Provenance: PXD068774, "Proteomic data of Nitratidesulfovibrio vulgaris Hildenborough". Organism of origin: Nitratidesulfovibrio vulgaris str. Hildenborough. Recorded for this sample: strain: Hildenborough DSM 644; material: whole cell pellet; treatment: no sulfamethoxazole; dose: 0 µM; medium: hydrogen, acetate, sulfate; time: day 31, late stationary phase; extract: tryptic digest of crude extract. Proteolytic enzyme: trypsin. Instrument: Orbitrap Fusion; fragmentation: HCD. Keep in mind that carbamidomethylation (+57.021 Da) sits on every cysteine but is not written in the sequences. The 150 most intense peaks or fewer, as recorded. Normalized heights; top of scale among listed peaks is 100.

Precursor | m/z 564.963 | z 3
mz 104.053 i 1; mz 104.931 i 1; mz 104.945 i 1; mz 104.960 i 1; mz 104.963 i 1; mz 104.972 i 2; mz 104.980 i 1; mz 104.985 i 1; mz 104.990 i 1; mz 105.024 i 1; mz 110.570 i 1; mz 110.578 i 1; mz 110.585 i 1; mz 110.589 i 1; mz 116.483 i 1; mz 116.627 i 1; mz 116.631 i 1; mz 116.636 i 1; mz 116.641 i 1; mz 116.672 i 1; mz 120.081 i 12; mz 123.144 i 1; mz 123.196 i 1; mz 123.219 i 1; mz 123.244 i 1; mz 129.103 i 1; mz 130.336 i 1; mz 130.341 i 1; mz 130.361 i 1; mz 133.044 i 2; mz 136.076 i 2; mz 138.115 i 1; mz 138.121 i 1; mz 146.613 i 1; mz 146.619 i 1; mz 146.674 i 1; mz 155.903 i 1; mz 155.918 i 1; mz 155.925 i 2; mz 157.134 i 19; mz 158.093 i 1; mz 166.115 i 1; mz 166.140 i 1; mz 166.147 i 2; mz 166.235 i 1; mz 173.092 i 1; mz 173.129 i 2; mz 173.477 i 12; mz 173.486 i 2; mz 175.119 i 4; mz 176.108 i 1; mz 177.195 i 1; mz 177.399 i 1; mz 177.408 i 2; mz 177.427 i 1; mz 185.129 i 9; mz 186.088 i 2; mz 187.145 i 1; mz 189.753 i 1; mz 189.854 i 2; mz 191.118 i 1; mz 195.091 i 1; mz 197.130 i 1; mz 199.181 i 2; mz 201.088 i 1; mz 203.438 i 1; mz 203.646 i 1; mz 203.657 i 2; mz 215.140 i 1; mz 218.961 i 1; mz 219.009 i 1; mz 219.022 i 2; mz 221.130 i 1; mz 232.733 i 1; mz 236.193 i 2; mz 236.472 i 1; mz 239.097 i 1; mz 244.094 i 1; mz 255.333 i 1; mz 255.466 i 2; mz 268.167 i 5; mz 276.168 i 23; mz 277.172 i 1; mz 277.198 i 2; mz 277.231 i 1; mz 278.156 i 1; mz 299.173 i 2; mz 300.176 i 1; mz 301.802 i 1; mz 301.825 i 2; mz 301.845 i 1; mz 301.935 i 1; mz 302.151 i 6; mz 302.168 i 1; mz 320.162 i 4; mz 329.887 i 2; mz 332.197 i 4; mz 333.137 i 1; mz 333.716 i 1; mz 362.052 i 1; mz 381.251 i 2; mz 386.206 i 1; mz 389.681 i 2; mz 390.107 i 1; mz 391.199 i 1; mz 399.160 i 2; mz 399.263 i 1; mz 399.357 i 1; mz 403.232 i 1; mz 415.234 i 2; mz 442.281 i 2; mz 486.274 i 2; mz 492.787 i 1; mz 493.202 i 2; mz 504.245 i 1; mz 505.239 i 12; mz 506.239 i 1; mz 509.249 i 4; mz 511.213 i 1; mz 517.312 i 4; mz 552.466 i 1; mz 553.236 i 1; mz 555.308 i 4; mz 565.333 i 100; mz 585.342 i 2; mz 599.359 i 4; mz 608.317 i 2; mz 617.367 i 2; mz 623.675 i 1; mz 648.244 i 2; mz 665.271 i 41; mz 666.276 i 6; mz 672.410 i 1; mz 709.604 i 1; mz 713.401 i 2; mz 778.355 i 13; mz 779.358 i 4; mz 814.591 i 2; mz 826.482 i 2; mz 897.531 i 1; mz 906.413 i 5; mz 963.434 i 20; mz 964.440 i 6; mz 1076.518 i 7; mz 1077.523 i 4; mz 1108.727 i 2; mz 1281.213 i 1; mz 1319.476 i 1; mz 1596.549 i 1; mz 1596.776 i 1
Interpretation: ALFATLLGGALCNDTR
Est. probability: 99%
Modifications: only the fixed ones
Bonds covered: 12 of 15
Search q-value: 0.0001
Species: Nitratidesulfovibrio vulgaris
Observed mass: 1691.867 Da
Residues whose order the peaks leave open: A1-L2, T5-L6, G9-A10
Annotation: 120.081 -> Imm-F; 133.044 -> Imm-C(cam); 157.134 -> a2; 158.093 -> y1-NH3; 173.092 -> internal AT; 175.119 -> y1; 185.129 -> b2; 186.088 -> internal GGA; 187.145 -> internal TL-CO; 197.130 -> internal TL-H2O; 215.140 -> internal TL; 276.168 -> y2; 277.172 -> y2 isotope; 299.173 -> internal LGGA; 302.151 -> internal FAT-H2O; 320.162 -> internal FAT; 332.197 -> b3; 333.137 -> y5 2+; 389.681 -> y6 2+; 390.107 -> internal CND; 391.199 -> y3; 399.263 -> internal ATLL; 403.232 -> b4; 486.274 -> b5-H2O; 505.239 -> y4; 506.239 -> y4 isotope; 599.359 -> b6-H2O; 617.367 -> b6; 648.244 -> y5-NH3; 665.271 -> y5; 666.276 -> y5 isotope; 778.355 -> y6; 779.358 -> y6 isotope; 826.482 -> b9-H2O; 906.413 -> y8; 963.434 -> y9; 964.440 -> y9 isotope; 1076.518 -> y10; 1077.523 -> y10 isotope